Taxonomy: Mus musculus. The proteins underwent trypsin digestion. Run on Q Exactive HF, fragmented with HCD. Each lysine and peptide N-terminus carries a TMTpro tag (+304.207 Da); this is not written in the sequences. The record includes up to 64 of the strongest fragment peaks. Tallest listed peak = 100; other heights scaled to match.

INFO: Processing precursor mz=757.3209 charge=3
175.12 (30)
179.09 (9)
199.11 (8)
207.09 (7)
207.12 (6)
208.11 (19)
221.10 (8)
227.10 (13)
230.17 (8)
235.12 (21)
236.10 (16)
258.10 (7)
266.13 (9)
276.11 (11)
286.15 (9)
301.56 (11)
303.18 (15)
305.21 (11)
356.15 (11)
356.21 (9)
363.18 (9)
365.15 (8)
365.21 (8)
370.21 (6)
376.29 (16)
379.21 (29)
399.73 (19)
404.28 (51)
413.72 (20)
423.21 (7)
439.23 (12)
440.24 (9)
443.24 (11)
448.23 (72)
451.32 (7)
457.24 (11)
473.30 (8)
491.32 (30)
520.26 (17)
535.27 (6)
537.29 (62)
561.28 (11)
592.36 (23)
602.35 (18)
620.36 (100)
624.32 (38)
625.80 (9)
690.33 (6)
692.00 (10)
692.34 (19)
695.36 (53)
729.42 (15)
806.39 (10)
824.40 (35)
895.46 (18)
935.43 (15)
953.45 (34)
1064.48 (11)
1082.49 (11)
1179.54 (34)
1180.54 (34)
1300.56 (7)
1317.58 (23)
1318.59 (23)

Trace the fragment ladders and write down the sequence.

Given a precursor m/z of 757.3209 and a charge of 3+, the neutral mass equals 2268.941 Da.

y series, read from the C-terminus, starting from water plus a proton (19.018):
y1 175.12: +156.10 = R
y2 303.18: +128.06 = Q
y3 440.24: +137.06 = H
y4 537.29: +97.05 = P
y5 624.32: +87.03 = S
y6 695.36: +71.04 = A
y7 824.40: +129.04 = E
y8 953.45: +129.05 = E
y9 1082.49: +129.04 = E
y10 1179.54: +97.05 = P
From the final y ion to the full peptide (MH+): 1090.41 = an unread stretch

b ladder (N-terminus first), start = proton (1.007):
b1 404.28: +403.27 = V with the terminal +304.21
b2 491.32: +87.04 = S
b3 620.36: +129.04 = E

Across the two ladders, b 620.36 to the complement of y 1179.54: 471.06 = an unread stretch

So far the sequence reads VSE{471.06}PEEEASPHQR, with masses in place of the unread parts.

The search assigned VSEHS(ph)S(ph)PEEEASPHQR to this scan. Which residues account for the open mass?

471.06 Da is HS(ph)S(ph), whose residues add up to 471.056.
Calculated mass 2268.937 Da; observed 2268.941 Da.

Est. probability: 99%
Labelled peaks: y1 (175.12), int. PE-CO (199.11), int. PH-CO (207.12), int. PE (227.10), int. PH (235.12), int. HQ (266.13), y2-NH3 (286.15), y2 (303.18), whole tag (305.21), int. PEE (356.15), int. PHQ (363.18), b4-H2O 2+ (370.21), a1 (376.29), b4 2+ (379.21), b1 (404.28), b5-H3PO4 2+ (413.72), y3-NH3 (423.21), y3 (440.24), b2-H2O (473.30), b2 (491.32), y4-NH3 (520.26), y4 (537.29), a3 (592.36), b3-H2O (602.35), b3 (620.36), y5 (624.32), y6 (695.36), y7-H2O (806.39), y7 (824.40), y8-H2O (935.43), y8 (953.45), y9-H2O (1064.48), y9 (1082.49), y10 (1179.54), y10 M+1 (1180.54)